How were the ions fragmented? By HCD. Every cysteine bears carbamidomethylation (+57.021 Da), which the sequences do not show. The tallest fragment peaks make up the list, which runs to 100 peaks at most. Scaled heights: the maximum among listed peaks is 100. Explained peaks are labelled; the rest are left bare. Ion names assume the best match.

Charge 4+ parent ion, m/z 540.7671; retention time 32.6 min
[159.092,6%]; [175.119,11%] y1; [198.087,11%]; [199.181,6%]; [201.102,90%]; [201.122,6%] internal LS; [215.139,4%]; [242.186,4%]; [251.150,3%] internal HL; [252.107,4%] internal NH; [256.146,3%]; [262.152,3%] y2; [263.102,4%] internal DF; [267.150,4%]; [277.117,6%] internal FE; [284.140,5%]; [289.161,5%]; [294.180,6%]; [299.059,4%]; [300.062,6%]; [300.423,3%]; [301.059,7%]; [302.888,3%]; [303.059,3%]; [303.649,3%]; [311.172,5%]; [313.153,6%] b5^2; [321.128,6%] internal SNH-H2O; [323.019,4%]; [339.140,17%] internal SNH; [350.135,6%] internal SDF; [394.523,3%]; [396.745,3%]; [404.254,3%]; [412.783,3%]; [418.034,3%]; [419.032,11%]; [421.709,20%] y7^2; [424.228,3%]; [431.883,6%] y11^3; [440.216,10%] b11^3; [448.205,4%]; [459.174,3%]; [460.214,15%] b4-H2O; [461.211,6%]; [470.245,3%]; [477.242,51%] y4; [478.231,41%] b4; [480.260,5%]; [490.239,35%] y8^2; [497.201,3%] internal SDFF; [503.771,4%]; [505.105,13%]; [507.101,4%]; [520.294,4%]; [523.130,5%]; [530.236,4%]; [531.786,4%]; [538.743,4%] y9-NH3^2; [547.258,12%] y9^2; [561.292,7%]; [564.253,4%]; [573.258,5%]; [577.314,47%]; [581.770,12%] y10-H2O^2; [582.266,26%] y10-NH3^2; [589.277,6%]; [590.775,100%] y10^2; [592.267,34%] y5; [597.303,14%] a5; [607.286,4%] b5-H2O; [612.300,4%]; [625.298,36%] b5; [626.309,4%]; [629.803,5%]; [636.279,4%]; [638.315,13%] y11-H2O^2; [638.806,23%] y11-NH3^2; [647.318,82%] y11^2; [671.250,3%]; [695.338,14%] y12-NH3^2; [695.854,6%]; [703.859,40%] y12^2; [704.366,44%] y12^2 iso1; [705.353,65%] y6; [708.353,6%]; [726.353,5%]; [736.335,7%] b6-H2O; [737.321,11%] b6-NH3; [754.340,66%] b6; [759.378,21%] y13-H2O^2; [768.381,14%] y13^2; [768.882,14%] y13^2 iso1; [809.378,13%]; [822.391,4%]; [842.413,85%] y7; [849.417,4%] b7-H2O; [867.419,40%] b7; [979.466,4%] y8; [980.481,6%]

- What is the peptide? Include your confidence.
  KSDFFELLSNHHLDSQSR 0.99

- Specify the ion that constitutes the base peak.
  It is y10^2 at m/z 590.775: the last 10 residues (SNHHLDSQSR), charge 2+.

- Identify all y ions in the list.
  y1, y2, y4, y5, y6, y7, y8, y9, y10, y11, y12 and y13.

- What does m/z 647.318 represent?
  The signal at m/z 647.318 corresponds to y11^2, namely the last 11 residues (LSNHHLDSQSR), charge 2+.

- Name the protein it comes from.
  Transcription elongation regulator 1 (TCERG1, O14776), residues 796 to 813.